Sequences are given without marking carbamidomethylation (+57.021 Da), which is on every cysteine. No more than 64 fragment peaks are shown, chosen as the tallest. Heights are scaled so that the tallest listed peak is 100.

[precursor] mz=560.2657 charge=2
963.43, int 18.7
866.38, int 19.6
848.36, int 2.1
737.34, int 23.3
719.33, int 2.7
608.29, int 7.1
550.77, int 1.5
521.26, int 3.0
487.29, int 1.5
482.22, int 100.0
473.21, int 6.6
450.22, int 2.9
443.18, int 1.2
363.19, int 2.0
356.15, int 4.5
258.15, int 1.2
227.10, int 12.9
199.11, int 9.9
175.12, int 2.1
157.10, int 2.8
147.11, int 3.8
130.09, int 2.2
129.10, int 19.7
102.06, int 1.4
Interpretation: GVPEESASSEK
Confidence: secure, 99%
Precursor mass error: +6.9 ppm
Intensity explained: 97%
Bond coverage: 8 of 10
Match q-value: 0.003
Measured neutral mass: 1118.517 Da
Specificity: one end was not made by the enzyme
Fragment assignments: {"y1": 147.11, "y3": 363.19, "y4": 450.22, "y5": 521.26, "y6": 608.29, "y7": 737.34, "y8": 866.38, "y9": 963.43, "y9++": 482.22, "b2": 157.10, "y1-NH3": 130.09, "y2-H2O": 258.15, "y7-H2O": 719.33, "y9-H2O++": 473.21, "a2": 129.10, "int(PE-CO)": 199.11, "int(PE)": 227.10, "int(PEE)": 356.15, "int(PEES)": 443.18, "immonium E": 102.06}

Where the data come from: Experimental condition: run type: standard; material: synthetic tryptic peptide pool. Instrument = Orbitrap Fusion ETD; fragmentation = HCD. These are synthetic peptides, not a digest.